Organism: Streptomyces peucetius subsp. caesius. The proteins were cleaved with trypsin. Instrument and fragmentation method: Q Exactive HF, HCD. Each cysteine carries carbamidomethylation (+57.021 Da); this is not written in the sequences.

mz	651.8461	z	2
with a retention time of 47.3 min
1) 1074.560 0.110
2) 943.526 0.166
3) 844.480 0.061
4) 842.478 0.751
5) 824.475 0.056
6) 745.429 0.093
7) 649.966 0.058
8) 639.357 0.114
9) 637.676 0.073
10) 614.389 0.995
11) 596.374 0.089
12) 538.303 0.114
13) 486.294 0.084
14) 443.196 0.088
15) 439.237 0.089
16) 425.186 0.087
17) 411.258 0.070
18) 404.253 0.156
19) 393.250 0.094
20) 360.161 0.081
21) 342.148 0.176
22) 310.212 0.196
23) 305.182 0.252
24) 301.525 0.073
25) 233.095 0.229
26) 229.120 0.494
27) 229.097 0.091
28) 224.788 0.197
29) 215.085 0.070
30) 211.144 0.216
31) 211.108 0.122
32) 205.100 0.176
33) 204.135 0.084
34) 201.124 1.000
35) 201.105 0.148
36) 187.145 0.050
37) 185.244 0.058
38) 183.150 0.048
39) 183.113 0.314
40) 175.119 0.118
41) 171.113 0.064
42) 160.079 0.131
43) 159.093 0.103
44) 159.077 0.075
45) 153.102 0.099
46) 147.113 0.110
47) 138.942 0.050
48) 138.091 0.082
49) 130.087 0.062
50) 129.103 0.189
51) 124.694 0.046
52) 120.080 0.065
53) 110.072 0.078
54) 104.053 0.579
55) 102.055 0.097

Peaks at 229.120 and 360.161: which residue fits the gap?
The difference is 131.041, which corresponds to methionine (M), residue mass 131.040.

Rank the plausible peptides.
- EVMTPMPLVTGK, firm, 99%

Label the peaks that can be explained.
a1+ at 102.06 | imm M at 104.05 | y1-H2O+ at 129.10 | y1-NH3+ at 130.09 | y1+ at 147.11 | internal TG at 159.08 | internal PL-CO at 183.15 | a2+ at 201.12 | y2+ at 204.14 | internal MT-CO at 205.10 | b2-H2O+ at 211.11 | internal PL at 211.14 | internal MT-H2O at 215.09 | b2+ at 229.12 | internal MT at 233.10 | y3+ at 305.18 | internal PLV at 310.21 | b3-H2O+ at 342.15 | b3+ at 360.16 | y4+ at 404.25 | internal PLVT at 411.26 | internal PMPL at 439.24 | b4-H2O+ at 443.20 | internal PMPLV at 538.30 | y6-H2O+ at 596.37 | y6+ at 614.39 | internal PMPLVT at 639.36 | y7+ at 745.43 | y8-H2O+ at 824.48 | y8+ at 842.48 | y9+ at 943.53 | y10+ at 1074.56

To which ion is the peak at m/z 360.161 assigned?
The signal at m/z 360.161 corresponds to b3+, namely the first 3 residues (EVM), charge 1+.

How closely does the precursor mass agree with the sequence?
theoretical_mz=651.8434; error=+4.1 ppm.

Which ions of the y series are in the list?
y1, y2, y3, y4, y6, y7, y8, y9 and y10.

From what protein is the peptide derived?
Inosine-5'-monophosphate dehydrogenase (guaB, A0ABY6IA49), residues 158 to 169.